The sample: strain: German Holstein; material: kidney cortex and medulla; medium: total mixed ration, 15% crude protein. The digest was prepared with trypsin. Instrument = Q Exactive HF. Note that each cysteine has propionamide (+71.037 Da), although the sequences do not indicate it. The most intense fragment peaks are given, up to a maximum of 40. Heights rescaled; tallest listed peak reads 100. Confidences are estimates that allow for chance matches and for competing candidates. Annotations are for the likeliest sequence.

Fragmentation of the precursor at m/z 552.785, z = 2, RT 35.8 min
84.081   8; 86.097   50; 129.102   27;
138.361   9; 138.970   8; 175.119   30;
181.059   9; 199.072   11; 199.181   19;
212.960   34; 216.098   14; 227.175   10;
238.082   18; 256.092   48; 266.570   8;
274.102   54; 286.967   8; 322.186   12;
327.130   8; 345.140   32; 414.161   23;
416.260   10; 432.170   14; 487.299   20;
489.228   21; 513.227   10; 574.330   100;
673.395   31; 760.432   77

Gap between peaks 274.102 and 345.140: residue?
The distance between the peaks is 71.038, which fits the residue mass of alanine (A), 71.037.

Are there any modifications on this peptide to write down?
Yes - acetylation on the N-terminus.

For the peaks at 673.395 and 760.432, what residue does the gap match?
The step is 87.037; serine (S) has residue mass 87.032 and matches it.

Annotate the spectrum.
175.119: y_1 +R, 416.260: y_3 +LQ, 487.299: y_4 +A, 574.330: y_5 +S, 673.395: y_6 +V, 760.432: y_7 +S, 274.102: b_3 +(ac)-SSG, 345.140: b_4 +A, 432.170: b_5 +S, 199.072: b_2-H2O, 256.092: b_3-H2O, 327.130: b_4-H2O, 414.161: b_5-H2O, 513.227: b_6-H2O, 216.098: internal SGA, 86.097: L/I immonium

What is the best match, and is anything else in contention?
(ac)-SSGASVSALQR - 0.99

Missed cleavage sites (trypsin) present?
No site was missed.